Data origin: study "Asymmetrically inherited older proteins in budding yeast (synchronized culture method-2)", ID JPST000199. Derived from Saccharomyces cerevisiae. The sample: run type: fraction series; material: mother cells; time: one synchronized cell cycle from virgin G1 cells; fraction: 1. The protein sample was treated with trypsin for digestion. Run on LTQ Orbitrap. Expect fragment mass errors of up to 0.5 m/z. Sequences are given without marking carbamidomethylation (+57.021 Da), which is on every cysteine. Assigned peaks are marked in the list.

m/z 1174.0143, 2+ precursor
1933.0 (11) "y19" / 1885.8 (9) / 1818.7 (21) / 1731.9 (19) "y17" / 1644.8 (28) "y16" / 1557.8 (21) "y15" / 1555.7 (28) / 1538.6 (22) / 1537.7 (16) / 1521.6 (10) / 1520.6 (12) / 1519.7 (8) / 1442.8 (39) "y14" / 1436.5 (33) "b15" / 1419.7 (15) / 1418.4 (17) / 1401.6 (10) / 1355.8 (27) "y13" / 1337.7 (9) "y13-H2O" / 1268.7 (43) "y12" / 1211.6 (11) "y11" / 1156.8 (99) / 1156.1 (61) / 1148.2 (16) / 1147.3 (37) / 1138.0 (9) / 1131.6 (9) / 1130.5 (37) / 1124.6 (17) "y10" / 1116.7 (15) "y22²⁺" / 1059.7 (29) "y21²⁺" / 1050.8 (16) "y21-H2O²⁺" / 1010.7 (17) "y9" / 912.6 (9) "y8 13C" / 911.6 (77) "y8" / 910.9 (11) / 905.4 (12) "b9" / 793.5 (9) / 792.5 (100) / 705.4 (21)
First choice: DNGQNSSSDSSGSNVLSNEDSIK[+6.0201], probability 99%
Mods: a heavy SILAC label on K23
Elemental formula: C83[13C]6H145N29O45
Share of listed intensity explained: 43%
Source protein: Actin cytoskeleton-regulatory complex protein END3 (END3, P39013)
Location: 249-271
Protein's organism: Saccharomyces cerevisiae
Order taken from the database: G3-Q4, N5-S6, L16-K23